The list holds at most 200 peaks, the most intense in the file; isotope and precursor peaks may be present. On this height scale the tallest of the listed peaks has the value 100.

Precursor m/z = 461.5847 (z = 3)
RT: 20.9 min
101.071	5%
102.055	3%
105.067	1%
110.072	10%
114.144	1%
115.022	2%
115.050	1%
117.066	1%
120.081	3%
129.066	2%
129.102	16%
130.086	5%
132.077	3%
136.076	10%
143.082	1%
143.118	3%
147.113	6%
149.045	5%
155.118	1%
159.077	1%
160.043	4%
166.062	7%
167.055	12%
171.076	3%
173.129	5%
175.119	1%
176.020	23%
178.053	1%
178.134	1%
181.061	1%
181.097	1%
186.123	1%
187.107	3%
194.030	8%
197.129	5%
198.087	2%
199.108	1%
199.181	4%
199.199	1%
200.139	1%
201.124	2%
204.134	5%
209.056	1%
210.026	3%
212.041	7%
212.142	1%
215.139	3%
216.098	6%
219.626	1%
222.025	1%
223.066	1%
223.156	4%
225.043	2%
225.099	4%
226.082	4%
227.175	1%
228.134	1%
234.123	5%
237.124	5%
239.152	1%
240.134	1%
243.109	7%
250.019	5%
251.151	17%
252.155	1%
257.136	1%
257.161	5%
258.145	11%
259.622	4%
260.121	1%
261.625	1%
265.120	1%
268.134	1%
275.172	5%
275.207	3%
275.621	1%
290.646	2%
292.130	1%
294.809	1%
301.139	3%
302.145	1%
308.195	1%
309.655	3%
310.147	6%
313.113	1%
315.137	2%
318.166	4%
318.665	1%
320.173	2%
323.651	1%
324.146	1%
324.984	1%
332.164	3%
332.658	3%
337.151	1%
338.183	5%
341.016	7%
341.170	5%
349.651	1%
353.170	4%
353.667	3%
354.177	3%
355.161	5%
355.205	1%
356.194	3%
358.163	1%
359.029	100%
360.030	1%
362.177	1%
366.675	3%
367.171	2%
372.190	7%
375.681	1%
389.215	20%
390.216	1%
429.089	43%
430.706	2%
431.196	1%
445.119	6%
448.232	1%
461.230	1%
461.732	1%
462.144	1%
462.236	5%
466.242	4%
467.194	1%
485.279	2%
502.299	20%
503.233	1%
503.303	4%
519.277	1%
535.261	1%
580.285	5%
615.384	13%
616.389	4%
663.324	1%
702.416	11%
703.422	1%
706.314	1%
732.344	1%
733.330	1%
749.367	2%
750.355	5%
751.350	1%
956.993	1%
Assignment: LHSQNTSLINQK 99%
Modifications: none
Error: +0.6 ppm
Bond coverage: 10 of 11
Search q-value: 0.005
Observed mass: 1381.732 Da
Specificity: one end was not made by the enzyme
Residues whose order the peaks leave open: L1-H2
Identified fragments:
- 101.071: imm. Q
- 110.072: imm. H
- 129.102: y1-H2O
- 130.086: y1-NH3
- 147.113: y1
- 223.156: a2
- 251.151: b2
- 252.155: b2 iso1
- 257.161: y2-H2O
- 258.145: y2-NH3
- 275.172: y2
- 290.646: b5 2+
- 308.195: y5 2+
- 320.173: b3-H2O
- 332.164: b6-H2O 2+
- 332.658: b6-NH3 2+
- 338.183: b3
- 341.170: b6 2+
- 356.194: int(INQ)
- 372.190: y3-NH3
- 375.681: b7-H2O 2+
- 389.215: y3
- 390.216: y3 iso1
- 448.232: b4-H2O
- 466.242: b4
- 502.299: y4
- 503.303: y4 iso1
- 580.285: b5
- 615.384: y5
- 616.389: y5 iso1
- 663.324: b6-H2O
- 702.416: y6
- 703.422: y6 iso1
- 750.355: b7-H2O

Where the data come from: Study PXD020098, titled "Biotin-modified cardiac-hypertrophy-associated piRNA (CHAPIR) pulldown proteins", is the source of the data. The sample comes from Mus musculus. The study asks how a cardiac-hypertrophy-associated piRNA (CHAPIR) regulates cardiomyocyte hypertrophy by identifying its protein partners. Cardiomyocytes were transfected with 3'-biotinylated CHAPIR or a negative control RNA, and streptavidin pull-downs were resolved by SDS-PAGE and the whole lanes analysed by LC-MS/MS. Only the CHAPIR pull-down run is deposited here. Peptides were produced with trypsin as the protease. The experiment used Q Exactive as its mass spectrometer.